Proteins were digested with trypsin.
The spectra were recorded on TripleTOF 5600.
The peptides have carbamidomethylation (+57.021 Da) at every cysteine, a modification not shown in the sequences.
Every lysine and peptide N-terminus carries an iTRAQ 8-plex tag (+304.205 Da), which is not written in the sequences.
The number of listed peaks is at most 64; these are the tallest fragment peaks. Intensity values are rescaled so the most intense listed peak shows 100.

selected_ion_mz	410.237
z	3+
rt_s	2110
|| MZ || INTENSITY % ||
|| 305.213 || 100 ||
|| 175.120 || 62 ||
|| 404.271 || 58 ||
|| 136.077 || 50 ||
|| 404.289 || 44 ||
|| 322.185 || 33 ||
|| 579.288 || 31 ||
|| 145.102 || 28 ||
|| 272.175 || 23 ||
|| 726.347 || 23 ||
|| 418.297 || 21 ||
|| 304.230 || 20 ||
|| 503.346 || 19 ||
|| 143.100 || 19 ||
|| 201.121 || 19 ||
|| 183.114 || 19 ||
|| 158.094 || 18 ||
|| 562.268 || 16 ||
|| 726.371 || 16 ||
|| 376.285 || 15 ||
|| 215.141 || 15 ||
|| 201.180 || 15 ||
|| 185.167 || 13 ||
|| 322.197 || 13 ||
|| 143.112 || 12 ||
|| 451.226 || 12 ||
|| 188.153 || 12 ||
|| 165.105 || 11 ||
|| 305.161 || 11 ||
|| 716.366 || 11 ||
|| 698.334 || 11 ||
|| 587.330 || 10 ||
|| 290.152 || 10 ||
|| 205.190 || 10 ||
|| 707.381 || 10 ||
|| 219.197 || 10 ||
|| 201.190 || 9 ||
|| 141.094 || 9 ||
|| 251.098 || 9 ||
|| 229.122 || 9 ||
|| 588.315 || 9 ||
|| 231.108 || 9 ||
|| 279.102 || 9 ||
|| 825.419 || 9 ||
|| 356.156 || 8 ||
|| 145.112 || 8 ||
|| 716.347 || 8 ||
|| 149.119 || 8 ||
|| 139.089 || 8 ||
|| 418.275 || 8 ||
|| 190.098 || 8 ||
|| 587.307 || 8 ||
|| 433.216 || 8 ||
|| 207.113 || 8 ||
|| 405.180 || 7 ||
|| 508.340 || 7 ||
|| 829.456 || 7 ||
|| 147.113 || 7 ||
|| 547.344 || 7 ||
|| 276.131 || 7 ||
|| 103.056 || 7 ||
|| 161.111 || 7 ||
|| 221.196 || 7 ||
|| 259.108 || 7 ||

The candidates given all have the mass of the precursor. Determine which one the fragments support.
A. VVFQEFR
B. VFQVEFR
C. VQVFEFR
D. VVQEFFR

VVFQEFR (A). Number of matched b and y ions: 9 for A, 5 for B, 5 for C and 6 for D.

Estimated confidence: 99%
Assignments: 158.094 y1-NH3, 175.120 y1, 290.152 y4²⁺, 305.161 y2-NH3, 305.213 cleaved tag, 322.185 y2, 376.285 a1, 404.289 b1, 433.216 y3-H2O, 451.226 y3, 503.346 b2, 562.268 y4-NH3, 579.288 y4, 726.347 y5, 825.419 y6